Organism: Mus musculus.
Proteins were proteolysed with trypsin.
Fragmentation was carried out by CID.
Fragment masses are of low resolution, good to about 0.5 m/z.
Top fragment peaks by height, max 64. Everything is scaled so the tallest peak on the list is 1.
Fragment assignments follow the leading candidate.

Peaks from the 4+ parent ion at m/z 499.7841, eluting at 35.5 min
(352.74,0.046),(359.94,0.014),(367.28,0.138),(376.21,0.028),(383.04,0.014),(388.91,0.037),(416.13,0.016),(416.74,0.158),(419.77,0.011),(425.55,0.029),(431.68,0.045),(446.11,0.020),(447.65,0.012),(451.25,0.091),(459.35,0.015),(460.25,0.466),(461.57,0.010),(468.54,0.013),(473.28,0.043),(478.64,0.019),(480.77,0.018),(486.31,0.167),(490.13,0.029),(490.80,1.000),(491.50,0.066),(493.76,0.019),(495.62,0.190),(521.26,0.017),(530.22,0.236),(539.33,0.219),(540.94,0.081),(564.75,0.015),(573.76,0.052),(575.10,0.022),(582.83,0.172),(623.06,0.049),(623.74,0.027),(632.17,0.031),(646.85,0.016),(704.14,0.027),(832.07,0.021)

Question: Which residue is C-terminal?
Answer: Lysine, K.

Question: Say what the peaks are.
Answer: 376.21 y1 +K(+229.16); 367.28 y2(2+) +K(+229.16); 575.10 b3 +(+229.16)-SEE; 704.14 b4 +E; 460.25 b6(2+) +QS; 632.17 b10(2+); 451.25 b6-18(2+); 416.74 y3(2+) or b5(2+); 530.22 b8-18(2+) or y6-18(2+); 539.33 y6(2+) or b8(2+); 582.83 y7(2+) or b9(2+)

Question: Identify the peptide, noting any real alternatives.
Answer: (+229.16)-SEEEQSSASVK(+229.16)K(+229.16) 0.99

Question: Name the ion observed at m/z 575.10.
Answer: What appears at m/z 575.10 is b3, namely the first 3 residues (SEE), charge 1+.